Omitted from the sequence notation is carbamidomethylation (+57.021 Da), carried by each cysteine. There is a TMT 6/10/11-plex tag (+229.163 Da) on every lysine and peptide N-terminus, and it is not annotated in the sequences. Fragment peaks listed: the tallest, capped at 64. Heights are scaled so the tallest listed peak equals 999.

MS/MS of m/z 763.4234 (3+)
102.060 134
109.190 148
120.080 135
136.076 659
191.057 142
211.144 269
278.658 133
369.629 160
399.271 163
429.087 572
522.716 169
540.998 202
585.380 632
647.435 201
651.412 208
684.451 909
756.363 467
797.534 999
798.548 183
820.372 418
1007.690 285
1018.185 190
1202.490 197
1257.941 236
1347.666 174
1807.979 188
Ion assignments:
820.372  y7
585.380  b3
684.451  b4
797.534  b5
756.363  y7-CH4SO
211.144  internal LP
136.076  Imm-Y
Peptide candidates: {"ELLVLPIYANLPSDM[Oxidation]QAR": "possible"}
Measured neutral mass: 2287.248 Da

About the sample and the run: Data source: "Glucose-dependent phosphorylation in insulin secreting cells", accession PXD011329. Taxonomy: Rattus norvegicus. Recorded for this sample: strain: INS-1E; material: cell lysate; medium: Krebs-Ringer bicarbonate HEPES buffer; multiplexed conditions: high glucose 16.7 mM and low glucose 2.5 mM at 5, 30 and 60 min. Enzymatic digestion was performed using trypsin. Measured on LTQ Orbitrap Elite.